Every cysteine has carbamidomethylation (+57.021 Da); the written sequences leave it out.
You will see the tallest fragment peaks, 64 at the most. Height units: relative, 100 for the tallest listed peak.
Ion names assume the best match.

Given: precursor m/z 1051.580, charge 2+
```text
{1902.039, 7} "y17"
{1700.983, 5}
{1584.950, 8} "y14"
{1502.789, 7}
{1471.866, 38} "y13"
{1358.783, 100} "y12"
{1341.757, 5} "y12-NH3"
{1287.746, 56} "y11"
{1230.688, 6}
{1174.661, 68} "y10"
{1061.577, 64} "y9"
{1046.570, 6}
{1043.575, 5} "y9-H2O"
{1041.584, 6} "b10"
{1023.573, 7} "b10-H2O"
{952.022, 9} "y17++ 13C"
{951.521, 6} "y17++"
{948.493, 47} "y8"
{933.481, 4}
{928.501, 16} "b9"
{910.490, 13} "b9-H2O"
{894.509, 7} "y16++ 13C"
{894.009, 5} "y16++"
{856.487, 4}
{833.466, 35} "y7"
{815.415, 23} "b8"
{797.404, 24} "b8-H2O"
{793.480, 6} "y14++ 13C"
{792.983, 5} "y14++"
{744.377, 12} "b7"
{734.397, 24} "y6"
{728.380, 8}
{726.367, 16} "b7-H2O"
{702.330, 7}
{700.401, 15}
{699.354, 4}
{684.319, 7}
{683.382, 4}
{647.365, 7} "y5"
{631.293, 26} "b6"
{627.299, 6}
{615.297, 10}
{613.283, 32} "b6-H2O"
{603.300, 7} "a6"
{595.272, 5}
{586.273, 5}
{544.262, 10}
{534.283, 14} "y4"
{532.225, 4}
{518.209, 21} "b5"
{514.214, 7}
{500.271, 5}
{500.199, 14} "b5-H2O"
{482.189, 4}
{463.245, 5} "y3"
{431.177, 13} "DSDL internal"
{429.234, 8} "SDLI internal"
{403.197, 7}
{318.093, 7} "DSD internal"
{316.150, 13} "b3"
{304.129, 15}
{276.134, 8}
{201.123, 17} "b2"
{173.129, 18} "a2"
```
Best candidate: TVDSDLIALLLDVSIACRK
Assignment confidence: 0.99
Modified residues: only the fixed ones
Explained intensity: 83%
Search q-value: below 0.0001
Protein: fructose-bisphosphatase (PHG027, Q7WXT9)
Position in protein: 23-41
Species: Cupriavidus necator
Neutral mass: 2101.145 Da
Order taken from the database: T1-V2, S4-D5, C17-K19

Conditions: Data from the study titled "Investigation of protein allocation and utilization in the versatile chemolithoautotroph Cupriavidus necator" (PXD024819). The origin of the sample is Cupriavidus necator H16. Sample conditions: strain: H16 (DSM 428); genome: GCA_000009285.2; material: whole cells; setting: chemostat steady state; medium: minimal medium, ammonium limitation (fructose carbon source); dilution rate: 0.20 per hour. Proteins were subjected to digestion with trypsin. These are HCD spectra acquired on Q Exactive HF.